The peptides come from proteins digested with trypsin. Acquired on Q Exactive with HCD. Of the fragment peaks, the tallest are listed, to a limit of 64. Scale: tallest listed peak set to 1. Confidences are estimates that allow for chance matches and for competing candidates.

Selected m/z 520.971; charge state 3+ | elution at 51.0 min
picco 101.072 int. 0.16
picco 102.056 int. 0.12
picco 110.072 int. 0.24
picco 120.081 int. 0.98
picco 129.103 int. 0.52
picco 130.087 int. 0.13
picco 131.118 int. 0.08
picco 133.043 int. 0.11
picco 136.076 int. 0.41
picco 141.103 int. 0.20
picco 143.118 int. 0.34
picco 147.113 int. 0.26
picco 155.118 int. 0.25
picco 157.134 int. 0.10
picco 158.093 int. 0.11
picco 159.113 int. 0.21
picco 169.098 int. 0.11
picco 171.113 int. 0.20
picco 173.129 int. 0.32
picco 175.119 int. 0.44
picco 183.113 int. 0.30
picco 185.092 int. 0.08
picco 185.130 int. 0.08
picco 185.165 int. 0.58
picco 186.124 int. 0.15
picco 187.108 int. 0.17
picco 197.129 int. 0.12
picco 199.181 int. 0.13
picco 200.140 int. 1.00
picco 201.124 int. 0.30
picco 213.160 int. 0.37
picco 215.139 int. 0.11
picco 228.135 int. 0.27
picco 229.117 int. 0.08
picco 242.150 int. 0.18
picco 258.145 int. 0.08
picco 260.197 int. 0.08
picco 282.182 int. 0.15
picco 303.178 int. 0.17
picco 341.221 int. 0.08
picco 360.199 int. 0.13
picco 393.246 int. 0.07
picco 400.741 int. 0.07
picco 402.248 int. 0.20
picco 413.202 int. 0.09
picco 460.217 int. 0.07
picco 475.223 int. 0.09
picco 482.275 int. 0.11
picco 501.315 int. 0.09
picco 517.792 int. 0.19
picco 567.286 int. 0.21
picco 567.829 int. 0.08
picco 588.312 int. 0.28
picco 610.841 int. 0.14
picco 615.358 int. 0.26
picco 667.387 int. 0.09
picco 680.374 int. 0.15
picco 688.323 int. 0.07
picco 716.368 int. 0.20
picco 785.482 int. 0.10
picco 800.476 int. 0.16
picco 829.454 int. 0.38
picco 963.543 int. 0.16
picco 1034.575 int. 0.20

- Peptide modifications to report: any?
  Yes, report carbamidomethylation on K8.

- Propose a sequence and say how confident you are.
  NLLSVAYK(+57.02)NVVGAR
Probability correct: 90%

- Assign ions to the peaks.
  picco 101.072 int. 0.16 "unassigned"
picco 102.056 int. 0.12 "unassigned"
picco 110.072 int. 0.24 "unassigned"
picco 120.081 int. 0.98 "unassigned"
picco 129.103 int. 0.52 "unassigned"
picco 130.087 int. 0.13 "unassigned"
picco 131.118 int. 0.08 "unassigned"
picco 133.043 int. 0.11 "unassigned"
picco 136.076 int. 0.41 "Y immonium"
picco 141.103 int. 0.20 "unassigned"
picco 143.118 int. 0.34 "unassigned"
picco 147.113 int. 0.26 "unassigned"
picco 155.118 int. 0.25 "unassigned"
picco 157.134 int. 0.10 "unassigned"
picco 158.093 int. 0.11 "y1-NH3"
picco 159.113 int. 0.21 "unassigned"
picco 169.098 int. 0.11 "unassigned"
picco 171.113 int. 0.20 "unassigned"
picco 173.129 int. 0.32 "unassigned"
picco 175.119 int. 0.44 "y1"
picco 183.113 int. 0.30 "unassigned"
picco 185.092 int. 0.08 "unassigned"
picco 185.130 int. 0.08 "unassigned"
picco 185.165 int. 0.58 "unassigned"
picco 186.124 int. 0.15 "unassigned"
picco 187.108 int. 0.17 "unassigned"
picco 197.129 int. 0.12 "unassigned"
picco 199.181 int. 0.13 "unassigned"
picco 200.140 int. 1.00 "a2"
picco 201.124 int. 0.30 "unassigned"
picco 213.160 int. 0.37 "unassigned"
picco 215.139 int. 0.11 "unassigned"
picco 228.135 int. 0.27 "b2"
picco 229.117 int. 0.08 "unassigned"
picco 242.150 int. 0.18 "unassigned"
picco 258.145 int. 0.08 "internal-SVA"
picco 260.197 int. 0.08 "unassigned"
picco 282.182 int. 0.15 "unassigned"
picco 303.178 int. 0.17 "y3"
picco 341.221 int. 0.08 "b3"
picco 360.199 int. 0.13 "unassigned"
picco 393.246 int. 0.07 "unassigned"
picco 400.741 int. 0.07 "y7²⁺"
picco 402.248 int. 0.20 "y4"
picco 413.202 int. 0.09 "unassigned"
picco 460.217 int. 0.07 "unassigned"
picco 475.223 int. 0.09 "unassigned"
picco 482.275 int. 0.11 "y8²⁺"
picco 501.315 int. 0.09 "y5"
picco 517.792 int. 0.19 "y9²⁺"
picco 567.286 int. 0.21 "unassigned"
picco 567.829 int. 0.08 "unassigned"
picco 588.312 int. 0.28 "unassigned"
picco 610.841 int. 0.14 "y11²⁺"
picco 615.358 int. 0.26 "y6"
picco 667.387 int. 0.09 "y12²⁺"
picco 680.374 int. 0.15 "unassigned"
picco 688.323 int. 0.07 "unassigned"
picco 716.368 int. 0.20 "unassigned"
picco 785.482 int. 0.10 "unassigned"
picco 800.476 int. 0.16 "y7"
picco 829.454 int. 0.38 "unassigned"
picco 963.543 int. 0.16 "y8"
picco 1034.575 int. 0.20 "y9"

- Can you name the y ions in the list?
  y1, y3, y4, y5, y6, y7, y8, y9, y11 and y12.

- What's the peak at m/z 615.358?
  What appears at m/z 615.358 is y6, namely the last 6 residues (NVVGAR), charge 1+.

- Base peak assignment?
  m/z 200.140 corresponds to a2, i.e. the first 2 residues (NL), charge 1+, minus CO.